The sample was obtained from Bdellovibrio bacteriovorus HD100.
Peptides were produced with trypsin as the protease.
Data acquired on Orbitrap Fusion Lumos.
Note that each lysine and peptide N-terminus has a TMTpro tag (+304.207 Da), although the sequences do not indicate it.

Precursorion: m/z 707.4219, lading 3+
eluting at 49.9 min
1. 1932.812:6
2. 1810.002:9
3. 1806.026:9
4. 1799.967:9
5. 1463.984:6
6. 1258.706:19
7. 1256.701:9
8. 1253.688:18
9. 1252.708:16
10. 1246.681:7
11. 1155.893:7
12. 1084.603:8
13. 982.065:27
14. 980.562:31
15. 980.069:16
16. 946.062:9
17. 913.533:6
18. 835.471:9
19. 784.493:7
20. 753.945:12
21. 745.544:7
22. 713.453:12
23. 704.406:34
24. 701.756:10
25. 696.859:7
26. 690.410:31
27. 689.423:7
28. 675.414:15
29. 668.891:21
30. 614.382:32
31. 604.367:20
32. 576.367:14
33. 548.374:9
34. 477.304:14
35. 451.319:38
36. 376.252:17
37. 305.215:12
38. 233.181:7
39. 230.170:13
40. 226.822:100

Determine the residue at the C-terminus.
Lysine, K.

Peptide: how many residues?
The peptide has 11 residues.

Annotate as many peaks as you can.
451.319 [y1] | 614.382 [y2] | 713.453 [y3] | 784.493 [y4] | 913.533 [y5] | 1084.603 [y7] | 604.367 [b6(2+)] | 668.891 [b7(2+)] | 704.406 [b8(2+)] | 753.945 [b9(2+)] | 835.471 [b10(2+)] | 701.756 [precursor-NH3(3+)] | 305.215 [tag ion]

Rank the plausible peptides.
EKAVGNEAVYK
Chance of being right: 0.99

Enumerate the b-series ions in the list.
b6, b7, b8, b9 and b10.

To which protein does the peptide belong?
Uncharacterized protein (Bd2229, Q6MKZ7), residues 110 to 120.